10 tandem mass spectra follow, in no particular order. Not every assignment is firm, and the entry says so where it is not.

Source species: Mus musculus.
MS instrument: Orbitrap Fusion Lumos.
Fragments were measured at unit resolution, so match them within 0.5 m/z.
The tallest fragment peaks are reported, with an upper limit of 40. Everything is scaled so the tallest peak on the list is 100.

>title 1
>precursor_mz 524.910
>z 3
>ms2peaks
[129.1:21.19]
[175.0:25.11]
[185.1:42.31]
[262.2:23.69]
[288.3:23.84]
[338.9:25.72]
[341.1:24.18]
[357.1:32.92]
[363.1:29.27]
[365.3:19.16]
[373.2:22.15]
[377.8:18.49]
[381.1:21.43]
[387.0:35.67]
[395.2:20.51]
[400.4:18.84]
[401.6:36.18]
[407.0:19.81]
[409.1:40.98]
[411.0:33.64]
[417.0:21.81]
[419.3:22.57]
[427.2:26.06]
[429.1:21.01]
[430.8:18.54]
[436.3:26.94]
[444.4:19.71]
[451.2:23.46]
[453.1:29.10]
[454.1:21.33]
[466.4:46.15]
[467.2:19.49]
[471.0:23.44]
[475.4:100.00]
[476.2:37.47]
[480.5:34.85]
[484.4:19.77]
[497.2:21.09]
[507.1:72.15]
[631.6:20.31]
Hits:
#1 IVTDSDS(+79.97)KTEELR - 0.30
#2 IVTDSDSKT(+79.97)EELR - 0.25
#3 IVT(+79.97)DSDSKTEELR - 0.20
#4 IVTDS(+79.97)DSKTEELR - 0.20
Protein's organism: Mus musculus
Peak assignments under the best match:
- 175.0: y1
- 185.1: a2
- 288.3: y2
- 417.0: y3
- 429.1: b4
- 480.5: y8-H3PO4²⁺

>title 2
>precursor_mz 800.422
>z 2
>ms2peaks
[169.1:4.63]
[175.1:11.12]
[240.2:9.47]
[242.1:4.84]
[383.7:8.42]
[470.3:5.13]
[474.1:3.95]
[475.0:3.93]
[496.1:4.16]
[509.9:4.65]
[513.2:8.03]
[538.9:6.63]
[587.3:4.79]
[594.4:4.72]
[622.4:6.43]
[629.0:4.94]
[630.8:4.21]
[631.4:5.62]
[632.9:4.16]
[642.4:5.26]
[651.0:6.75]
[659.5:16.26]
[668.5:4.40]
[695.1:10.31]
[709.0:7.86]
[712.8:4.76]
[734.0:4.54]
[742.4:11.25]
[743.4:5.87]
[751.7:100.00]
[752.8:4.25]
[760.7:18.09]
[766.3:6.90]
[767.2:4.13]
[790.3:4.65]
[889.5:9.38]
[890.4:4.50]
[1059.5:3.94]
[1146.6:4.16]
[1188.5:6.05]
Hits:
#1 LAGPSGLAS(+79.97)PRPLQR - 0.95
Modified residues: phosphorylation on S9
Protein's organism: Mus musculus
Peak assignments:
- 175.1: y1
- 242.1: b3
- 513.2: y4
- 538.9: y10-H3PO4²⁺
- 630.8: y12-H3PO4²⁺
- 659.5: y13-H3PO4²⁺
- 695.1: y14-H3PO4²⁺
- 751.7: precursor-H3PO4²⁺
- 766.3: y6
- 767.2: y6+i
- 1059.5: a11

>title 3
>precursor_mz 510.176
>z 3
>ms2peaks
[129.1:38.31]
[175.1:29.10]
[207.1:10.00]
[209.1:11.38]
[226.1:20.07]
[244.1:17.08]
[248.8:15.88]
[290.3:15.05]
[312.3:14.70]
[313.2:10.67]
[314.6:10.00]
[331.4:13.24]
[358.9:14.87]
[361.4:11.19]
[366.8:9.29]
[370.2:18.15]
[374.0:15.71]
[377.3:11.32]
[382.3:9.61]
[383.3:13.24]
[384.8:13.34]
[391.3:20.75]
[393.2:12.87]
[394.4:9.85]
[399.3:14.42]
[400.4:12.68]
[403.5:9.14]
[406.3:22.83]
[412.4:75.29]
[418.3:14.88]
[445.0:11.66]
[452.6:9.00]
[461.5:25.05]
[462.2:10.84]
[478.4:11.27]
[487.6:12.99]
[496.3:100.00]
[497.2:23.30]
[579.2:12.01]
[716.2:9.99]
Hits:
#1 DKS(+79.97)HS(+79.97)HT(+79.97)PSHR - 0.98
Modified residues: phosphorylation on S3, phosphorylation on S5 and phosphorylation on T7
Protein's organism: Mus musculus
Peak assignments:
- 175.1: y1
- 244.1: b2
- 248.8: y4²⁺
- 290.3: y5-H3PO4²⁺
- 312.3: y2
- 358.9: y6-H3PO4²⁺
- 399.3: y3
- 496.3: y4
- 497.2: y4+i

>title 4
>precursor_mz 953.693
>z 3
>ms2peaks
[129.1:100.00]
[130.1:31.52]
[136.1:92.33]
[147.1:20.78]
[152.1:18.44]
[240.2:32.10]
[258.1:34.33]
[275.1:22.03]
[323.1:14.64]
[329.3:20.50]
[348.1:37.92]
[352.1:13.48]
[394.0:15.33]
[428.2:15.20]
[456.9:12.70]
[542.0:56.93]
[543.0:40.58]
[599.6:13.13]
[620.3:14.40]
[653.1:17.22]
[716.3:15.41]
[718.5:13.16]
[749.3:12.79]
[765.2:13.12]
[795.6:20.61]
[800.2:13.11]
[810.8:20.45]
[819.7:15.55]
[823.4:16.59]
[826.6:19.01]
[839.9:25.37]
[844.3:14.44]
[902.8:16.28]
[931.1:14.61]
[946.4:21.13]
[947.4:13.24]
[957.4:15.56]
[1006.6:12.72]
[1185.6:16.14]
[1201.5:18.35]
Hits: unknown

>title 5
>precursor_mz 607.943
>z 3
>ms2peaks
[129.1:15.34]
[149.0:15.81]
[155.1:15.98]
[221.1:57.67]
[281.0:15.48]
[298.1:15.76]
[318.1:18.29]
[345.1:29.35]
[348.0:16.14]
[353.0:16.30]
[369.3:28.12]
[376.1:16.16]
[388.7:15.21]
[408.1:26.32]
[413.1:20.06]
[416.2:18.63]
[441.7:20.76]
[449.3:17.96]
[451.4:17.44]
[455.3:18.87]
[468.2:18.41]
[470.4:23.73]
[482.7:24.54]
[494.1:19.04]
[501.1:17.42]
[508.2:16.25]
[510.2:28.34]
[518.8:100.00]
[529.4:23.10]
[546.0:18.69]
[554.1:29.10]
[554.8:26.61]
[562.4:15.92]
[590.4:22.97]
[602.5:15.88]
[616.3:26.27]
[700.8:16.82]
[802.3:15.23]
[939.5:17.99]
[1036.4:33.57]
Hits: no confident match

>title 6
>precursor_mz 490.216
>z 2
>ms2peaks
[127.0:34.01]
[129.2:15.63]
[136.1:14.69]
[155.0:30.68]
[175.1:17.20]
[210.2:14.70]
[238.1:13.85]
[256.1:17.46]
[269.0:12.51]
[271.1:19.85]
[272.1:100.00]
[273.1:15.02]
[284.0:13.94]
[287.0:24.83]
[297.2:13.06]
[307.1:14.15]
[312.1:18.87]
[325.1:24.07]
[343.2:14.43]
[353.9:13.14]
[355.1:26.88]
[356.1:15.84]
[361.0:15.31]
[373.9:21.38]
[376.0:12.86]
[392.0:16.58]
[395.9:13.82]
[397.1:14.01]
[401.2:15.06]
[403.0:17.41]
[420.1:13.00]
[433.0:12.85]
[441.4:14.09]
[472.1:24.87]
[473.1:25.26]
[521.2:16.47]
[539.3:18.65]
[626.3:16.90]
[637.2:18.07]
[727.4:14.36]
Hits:
#1 GPTSPST(+79.97)PR - 0.80
#2 GPTSPS(+79.97)TPR - 0.15
Protein's organism: Mus musculus
Peak assignments under the best match:
- 127.0: a2
- 155.0: b2
- 175.1: y1
- 238.1: b3-H2O
- 256.1: b3
- 272.1: y2
- 325.1: b4-H2O
- 343.2: b4
- 355.1: y3-H3PO4
- 441.4: precursor-H3PO4²⁺
- 539.3: y5-H3PO4
- 626.3: y6-H3PO4
- 637.2: y5
- 727.4: y7-H3PO4

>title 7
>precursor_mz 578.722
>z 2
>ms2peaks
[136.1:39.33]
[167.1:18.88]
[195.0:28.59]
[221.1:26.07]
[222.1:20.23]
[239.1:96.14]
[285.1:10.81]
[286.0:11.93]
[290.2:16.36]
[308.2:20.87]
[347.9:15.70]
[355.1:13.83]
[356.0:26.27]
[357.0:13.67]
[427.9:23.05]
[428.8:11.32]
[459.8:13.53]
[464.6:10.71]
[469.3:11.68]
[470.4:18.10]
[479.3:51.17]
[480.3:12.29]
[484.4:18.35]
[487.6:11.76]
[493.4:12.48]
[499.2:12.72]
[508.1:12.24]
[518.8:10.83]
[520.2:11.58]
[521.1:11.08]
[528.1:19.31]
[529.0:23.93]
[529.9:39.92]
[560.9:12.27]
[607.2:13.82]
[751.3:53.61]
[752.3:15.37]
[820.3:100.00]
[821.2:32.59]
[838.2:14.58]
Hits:
#1 THS(+79.97)GSSGGSGSR - 0.95
Modified residues: phosphorylation on S3
Protein's organism: Mus musculus
Peak assignments:
- 221.1: b2-H2O
- 239.1: b2
- 308.2: b3-H3PO4
- 347.9: y8²⁺ or b7²⁺
- 459.8: y10²⁺
- 479.3: y11-H3PO4²⁺
- 520.2: y6
- 528.1: y11²⁺
- 529.9: precursor-H3PO4²⁺
- 607.2: y7
- 751.3: y9
- 752.3: y9+i
- 820.3: y10-H3PO4 or b9-H2O
- 838.2: b9

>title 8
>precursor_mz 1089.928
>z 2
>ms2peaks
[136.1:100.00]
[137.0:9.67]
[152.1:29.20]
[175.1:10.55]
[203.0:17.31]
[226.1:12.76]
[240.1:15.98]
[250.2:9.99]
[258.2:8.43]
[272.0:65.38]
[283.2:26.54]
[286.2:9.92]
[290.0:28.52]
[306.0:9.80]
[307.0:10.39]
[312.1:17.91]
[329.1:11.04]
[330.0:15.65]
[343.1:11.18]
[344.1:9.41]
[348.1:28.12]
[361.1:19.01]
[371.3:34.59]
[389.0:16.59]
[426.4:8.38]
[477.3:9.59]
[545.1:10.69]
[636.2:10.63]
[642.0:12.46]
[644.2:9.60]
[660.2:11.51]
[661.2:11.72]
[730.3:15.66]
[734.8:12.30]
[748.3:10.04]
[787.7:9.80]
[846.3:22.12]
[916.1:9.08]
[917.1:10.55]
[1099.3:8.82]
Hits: no peptide assigned

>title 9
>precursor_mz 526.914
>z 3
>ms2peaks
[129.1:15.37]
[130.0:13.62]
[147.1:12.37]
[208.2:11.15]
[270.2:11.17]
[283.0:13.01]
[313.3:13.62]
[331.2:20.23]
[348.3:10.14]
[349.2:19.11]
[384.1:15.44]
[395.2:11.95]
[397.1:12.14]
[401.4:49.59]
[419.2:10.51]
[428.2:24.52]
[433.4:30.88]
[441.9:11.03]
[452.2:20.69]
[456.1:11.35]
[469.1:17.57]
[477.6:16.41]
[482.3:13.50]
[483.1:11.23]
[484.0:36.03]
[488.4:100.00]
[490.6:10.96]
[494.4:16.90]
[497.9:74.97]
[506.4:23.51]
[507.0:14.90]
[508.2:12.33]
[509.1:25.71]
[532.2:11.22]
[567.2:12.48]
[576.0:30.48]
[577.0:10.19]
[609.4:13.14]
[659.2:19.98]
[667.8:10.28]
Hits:
#1 RRPESAPAES(+79.97)SPSK - 0.70
#2 RRPESAPAESS(+79.97)PSK - 0.30
Protein's organism: Mus musculus
Peak assignments under the best match:
- 129.1: a1 or y1-H2O
- 147.1: y1
- 270.2: b4²⁺
- 313.3: b2 or y3-H2O
- 331.2: y3
- 433.4: b8²⁺
- 441.9: y8²⁺
- 494.4: precursor-H3PO4³⁺
- 497.9: b9²⁺
- 567.2: y5-H2O
- 576.0: b11-H3PO4²⁺
- 609.4: b5-NH3
- 667.8: b13-H3PO4²⁺

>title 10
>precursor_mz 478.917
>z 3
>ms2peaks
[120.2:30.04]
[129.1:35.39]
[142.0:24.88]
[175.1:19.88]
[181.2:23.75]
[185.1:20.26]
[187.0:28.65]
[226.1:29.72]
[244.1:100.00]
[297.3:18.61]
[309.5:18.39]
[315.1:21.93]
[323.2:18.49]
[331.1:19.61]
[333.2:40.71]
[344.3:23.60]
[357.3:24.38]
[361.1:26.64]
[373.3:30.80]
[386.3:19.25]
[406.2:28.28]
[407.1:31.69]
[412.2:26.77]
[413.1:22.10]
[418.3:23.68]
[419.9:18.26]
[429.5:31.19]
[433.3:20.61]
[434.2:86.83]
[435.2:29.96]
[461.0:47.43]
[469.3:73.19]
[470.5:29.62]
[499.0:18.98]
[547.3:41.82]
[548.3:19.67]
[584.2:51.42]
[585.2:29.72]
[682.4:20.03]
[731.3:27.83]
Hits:
#1 KPPT(+79.97)PTSVLTTGR - 0.45
#2 KPPTPTS(+79.97)VLTTGR - 0.35
#3 KPPTPT(+79.97)SVLTTGR - 0.20
Protein's organism: Mus musculus
Peak assignments under the best match:
- 175.1: y1
- 226.1: b2
- 323.2: b3
- 333.2: y3
- 386.3: b7-H2O²⁺
- 406.2: b4-H3PO4
- 434.2: y4
- 435.2: y4+i
- 547.3: y5
- 548.3: y5+i
- 584.2: b5-NH3